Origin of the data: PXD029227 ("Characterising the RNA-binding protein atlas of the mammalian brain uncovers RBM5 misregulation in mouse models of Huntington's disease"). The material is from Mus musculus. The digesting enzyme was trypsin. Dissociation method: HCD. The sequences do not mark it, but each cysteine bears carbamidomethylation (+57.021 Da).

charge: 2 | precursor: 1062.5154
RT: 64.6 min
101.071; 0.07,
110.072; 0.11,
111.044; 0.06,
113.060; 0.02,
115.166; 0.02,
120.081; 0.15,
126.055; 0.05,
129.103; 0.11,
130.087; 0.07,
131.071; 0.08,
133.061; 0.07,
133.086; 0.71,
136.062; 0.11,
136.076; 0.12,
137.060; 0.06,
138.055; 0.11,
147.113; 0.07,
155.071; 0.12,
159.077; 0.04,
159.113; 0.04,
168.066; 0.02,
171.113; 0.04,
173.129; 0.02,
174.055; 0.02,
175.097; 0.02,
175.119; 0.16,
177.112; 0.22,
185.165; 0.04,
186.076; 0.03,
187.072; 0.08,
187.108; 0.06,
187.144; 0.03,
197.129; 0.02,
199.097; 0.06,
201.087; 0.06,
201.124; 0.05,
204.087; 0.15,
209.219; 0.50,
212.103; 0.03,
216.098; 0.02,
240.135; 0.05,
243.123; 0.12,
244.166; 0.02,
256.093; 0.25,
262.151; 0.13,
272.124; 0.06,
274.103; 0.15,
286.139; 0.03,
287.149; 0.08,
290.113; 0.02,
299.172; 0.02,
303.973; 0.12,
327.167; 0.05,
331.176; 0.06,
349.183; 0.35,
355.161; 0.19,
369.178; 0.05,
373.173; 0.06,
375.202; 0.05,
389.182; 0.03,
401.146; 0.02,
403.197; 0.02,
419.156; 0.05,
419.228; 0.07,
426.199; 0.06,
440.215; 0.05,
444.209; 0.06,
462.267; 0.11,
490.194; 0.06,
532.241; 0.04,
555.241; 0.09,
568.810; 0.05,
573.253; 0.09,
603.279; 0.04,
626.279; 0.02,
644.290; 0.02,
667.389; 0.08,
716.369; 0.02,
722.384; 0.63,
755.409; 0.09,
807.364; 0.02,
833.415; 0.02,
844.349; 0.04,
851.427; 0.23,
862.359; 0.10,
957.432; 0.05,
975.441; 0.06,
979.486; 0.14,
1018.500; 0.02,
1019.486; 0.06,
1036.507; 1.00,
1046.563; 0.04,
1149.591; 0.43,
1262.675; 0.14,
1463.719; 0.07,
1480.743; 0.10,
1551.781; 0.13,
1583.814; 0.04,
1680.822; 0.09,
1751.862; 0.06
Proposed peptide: DASVAEAW[Dioxidation]LLGQEPYLSSR
Estimated confidence: 90%
Elemental formula: C93H142N24O33
Cleavages seen: 16 of 18
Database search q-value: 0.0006
Neutral mass: 2123.016 Da
Residues whose order the peaks leave open: D1-A2, P14-Y15
Annotation: 101.071 [immonium Q] | 136.076 [immonium Y] | 159.077 [a2] | 159.113 [int(SV-CO)] | 171.113 [int(VA)] | 173.129 [int(LS-CO)] | 175.119 [y1] | 187.072 [b2] | 187.108 [int(SV)] | 201.087 [int(AE)] | 201.124 [int(LS)] | 256.093 [b3-H2O] | 262.151 [y2] | 272.124 [int(AEA)] | 274.103 [b3] | 290.113 [int(AW[Dioxidation])] | 299.172 [int(LGQ)] | 331.176 [y3-H2O] | 349.183 [y3] | 355.161 [b4-H2O] | 373.173 [b4] | 401.146 [int(EAW[Dioxidation]-H2O)] | 403.197 [int(AW[Dioxidation]L)] | 419.156 [int(EAW[Dioxidation])] | 426.199 [b5-H2O] | 444.209 [b5] | 462.267 [y4] | 490.194 [int(AEAW[Dioxidation])] | 532.241 [int(EAW[Dioxidation]L)] | 555.241 [b6-H2O] | 573.253 [b6] | 626.279 [b7-H2O] | 644.290 [b7] | 722.384 [y6] | 833.415 [y7-H2O] | 844.349 [b8-H2O] | 851.427 [y7] | 862.359 [b8] | 957.432 [b9-H2O] | 975.441 [b9] | 979.486 [y8] | 1018.500 [y9-H2O] | 1019.486 [y9-NH3] | 1036.507 [y9] | 1149.591 [y10] | 1262.675 [y11] | 1463.719 [y12-NH3] | 1480.743 [y12] | 1551.781 [y13] | 1680.822 [y14] | 1751.862 [y15]